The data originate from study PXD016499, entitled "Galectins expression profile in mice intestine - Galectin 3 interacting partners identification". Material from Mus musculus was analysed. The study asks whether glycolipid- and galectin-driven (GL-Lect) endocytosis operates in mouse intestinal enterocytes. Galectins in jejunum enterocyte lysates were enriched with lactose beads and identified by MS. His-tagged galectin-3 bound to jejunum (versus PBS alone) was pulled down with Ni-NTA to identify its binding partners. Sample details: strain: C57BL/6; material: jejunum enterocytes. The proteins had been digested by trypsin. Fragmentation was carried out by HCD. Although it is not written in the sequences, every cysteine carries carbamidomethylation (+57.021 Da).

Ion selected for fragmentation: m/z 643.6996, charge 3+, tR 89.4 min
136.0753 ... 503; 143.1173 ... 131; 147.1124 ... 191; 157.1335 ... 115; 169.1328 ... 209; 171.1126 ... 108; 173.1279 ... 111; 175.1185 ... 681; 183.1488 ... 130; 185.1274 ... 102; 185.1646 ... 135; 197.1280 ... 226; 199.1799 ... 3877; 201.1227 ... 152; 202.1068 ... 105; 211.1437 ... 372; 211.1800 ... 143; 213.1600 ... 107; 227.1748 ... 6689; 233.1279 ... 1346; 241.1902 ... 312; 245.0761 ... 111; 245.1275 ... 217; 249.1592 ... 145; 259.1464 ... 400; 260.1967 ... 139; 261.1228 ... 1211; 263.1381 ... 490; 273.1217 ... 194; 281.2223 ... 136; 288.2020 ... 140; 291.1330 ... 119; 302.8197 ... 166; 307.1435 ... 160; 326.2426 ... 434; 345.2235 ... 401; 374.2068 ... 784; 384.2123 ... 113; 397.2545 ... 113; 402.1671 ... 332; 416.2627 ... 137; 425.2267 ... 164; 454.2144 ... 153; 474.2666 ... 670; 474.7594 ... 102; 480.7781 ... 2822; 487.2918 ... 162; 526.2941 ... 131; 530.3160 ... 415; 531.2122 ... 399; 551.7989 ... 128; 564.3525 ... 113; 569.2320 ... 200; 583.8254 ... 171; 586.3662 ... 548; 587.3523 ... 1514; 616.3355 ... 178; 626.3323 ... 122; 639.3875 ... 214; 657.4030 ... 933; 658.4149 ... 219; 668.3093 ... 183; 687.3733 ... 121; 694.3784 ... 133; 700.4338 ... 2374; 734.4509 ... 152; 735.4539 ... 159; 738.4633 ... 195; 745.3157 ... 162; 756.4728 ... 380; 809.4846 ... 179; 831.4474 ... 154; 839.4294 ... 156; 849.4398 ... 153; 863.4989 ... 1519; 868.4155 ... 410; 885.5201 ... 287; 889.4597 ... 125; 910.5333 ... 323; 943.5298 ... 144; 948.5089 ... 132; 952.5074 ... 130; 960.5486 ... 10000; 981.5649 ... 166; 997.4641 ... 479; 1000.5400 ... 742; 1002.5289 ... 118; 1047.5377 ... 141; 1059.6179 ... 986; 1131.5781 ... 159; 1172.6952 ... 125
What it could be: no confident match
Observed mass: 1928.077 Da